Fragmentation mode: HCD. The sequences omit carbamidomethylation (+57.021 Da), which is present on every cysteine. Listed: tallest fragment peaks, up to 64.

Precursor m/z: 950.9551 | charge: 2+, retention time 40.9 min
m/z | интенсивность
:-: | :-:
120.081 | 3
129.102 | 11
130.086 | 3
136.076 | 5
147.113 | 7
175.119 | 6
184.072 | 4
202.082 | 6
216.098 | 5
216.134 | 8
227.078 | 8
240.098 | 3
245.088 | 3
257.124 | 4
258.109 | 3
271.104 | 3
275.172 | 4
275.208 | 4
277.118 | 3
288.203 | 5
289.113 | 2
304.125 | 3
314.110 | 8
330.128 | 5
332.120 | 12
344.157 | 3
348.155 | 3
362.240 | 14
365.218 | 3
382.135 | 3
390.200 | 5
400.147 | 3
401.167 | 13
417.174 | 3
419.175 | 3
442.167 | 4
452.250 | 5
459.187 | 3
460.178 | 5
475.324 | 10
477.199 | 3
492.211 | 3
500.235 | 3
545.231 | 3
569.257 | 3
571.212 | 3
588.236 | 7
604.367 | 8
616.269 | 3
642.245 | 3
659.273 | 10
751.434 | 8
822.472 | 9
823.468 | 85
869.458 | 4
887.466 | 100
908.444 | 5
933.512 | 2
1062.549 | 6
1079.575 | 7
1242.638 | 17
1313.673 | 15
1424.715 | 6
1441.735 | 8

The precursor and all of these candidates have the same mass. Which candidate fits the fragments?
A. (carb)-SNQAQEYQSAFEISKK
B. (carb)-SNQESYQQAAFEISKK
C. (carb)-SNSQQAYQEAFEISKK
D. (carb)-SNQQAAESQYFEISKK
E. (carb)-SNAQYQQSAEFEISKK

C; (carb)-SNSQQAYQEAFEISKK. Ion types: b and y; matched: 8 for A, 8 for B, 16 for C, 7 for D and 7 for E.

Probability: 99%
Explained peaks: 120.081 (imm(F)) | 129.102 (y1-H2O) | 130.086 (y1-NH3) | 136.076 (imm(Y)) | 147.113 (y1) | 227.078 (b2-H2O) | 245.088 (b2) | 275.208 (y2) | 304.125 (a3) | 314.110 (b3-H2O) | 332.120 (b3) | 344.157 (int SQQ) | 348.155 (int EAF) | 362.240 (y3) | 390.200 (int FEI) | 442.167 (b4-H2O) | 460.178 (b4) | 475.324 (y4) | 477.199 (int EAFE) | 492.211 (int AYQE) | 571.212 (b5-NH3) | 588.236 (b5) | 604.367 (y5) | 642.245 (b6-NH3) | 659.273 (b6) | 751.434 (y6) | 822.472 (y7) | 933.512 (y8-H2O) | 1062.549 (y9-NH3) | 1079.575 (y9) | 1242.638 (y10) | 1313.673 (y11) | 1424.715 (y12-NH3) | 1441.735 (y12)